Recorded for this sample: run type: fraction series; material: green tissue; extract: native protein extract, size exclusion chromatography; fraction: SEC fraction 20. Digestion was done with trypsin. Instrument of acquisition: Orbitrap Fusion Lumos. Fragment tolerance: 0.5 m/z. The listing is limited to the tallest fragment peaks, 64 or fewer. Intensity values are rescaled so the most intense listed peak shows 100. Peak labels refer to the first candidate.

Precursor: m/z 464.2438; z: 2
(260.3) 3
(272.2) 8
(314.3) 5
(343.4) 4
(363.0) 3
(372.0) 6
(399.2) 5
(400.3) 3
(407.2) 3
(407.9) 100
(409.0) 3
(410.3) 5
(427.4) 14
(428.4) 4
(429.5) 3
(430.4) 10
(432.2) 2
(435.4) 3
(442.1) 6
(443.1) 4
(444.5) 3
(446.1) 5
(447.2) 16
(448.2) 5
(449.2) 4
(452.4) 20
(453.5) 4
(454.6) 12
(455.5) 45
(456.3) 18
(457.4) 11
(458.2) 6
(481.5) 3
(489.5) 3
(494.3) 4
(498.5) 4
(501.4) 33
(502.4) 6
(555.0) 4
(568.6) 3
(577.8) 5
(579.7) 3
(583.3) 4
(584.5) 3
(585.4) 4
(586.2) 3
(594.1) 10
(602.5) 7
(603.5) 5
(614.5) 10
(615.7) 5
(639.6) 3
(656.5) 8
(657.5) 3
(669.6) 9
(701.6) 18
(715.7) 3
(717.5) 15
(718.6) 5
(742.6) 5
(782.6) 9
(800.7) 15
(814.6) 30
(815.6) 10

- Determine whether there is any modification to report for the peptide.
  None.

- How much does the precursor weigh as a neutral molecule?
  926.473 Da [(m/z − 1.00728) × 2].

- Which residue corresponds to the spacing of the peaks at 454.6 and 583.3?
  The distance between the peaks is 128.7, which fits the residue mass of glutamate (E), 129.0.

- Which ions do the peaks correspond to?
  407.9,y7(2+)
455.5,precursor-H2O(2+)
814.6,y7
717.5,y6
454.6,b4
815.6,y7 M+1
656.5,a6
602.5,y5
718.6,y6 M+1
583.3,b5

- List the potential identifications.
  IPDQETPK (95%)